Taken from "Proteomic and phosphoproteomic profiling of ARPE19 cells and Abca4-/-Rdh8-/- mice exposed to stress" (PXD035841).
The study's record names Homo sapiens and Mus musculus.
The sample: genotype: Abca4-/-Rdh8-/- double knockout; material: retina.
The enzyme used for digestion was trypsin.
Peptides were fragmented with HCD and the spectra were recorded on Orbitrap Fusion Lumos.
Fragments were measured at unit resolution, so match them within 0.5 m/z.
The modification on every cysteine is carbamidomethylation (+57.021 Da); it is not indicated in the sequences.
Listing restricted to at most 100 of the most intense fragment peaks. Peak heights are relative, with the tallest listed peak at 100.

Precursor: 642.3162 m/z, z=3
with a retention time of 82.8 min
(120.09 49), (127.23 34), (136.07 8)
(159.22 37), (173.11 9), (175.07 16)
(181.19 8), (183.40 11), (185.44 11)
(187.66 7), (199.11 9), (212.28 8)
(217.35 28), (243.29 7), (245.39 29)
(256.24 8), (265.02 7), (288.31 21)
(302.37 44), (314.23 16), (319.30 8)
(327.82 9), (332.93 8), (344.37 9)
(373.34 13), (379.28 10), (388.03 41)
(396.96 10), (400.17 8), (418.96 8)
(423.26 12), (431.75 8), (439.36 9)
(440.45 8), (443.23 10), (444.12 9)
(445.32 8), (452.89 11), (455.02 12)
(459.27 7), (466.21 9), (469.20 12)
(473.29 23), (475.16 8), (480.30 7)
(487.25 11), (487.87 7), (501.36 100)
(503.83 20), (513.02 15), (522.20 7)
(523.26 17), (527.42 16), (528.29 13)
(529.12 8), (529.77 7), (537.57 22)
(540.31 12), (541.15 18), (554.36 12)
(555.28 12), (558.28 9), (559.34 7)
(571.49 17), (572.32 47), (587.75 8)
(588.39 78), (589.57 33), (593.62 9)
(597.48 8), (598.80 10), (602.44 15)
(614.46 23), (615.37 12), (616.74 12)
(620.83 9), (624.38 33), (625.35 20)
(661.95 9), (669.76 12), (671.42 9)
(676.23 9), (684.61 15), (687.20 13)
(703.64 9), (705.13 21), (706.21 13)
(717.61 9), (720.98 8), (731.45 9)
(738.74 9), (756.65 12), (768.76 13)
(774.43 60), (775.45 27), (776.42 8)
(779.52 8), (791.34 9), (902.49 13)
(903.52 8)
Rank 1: DEGANAFFK(carb)GAWSNVLR (prob. 0.90)
Calculated mass: 1923.9228 Da | Share of listed intensity explained: 39% | Bonds covered: 10 of 16 | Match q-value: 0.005 | From protein: ADP/ATP translocase 1 (Slc25a4, P48962) | Residues: 264-280 | Taxon: Mus musculus | Measured neutral mass: 1923.927 Da | Residues whose order the peaks leave open: D1-G3, A4-N5, G10-A11, N14-V15
What each peak is:
120.09: immonium F
159.22: immonium W
175.07: y1
288.31: y2
302.37: b3
388.03: y6++
459.27: a5
469.20: b5-H2O
487.25: b5
501.36: y4
537.57: y9++
541.15: b10++ or b6-NH3
558.28: b6
588.39: y5
589.57: y5 iso1
684.61: y11++
774.43: y6
775.45: y6 iso1
902.49: y8
903.52: y8 iso1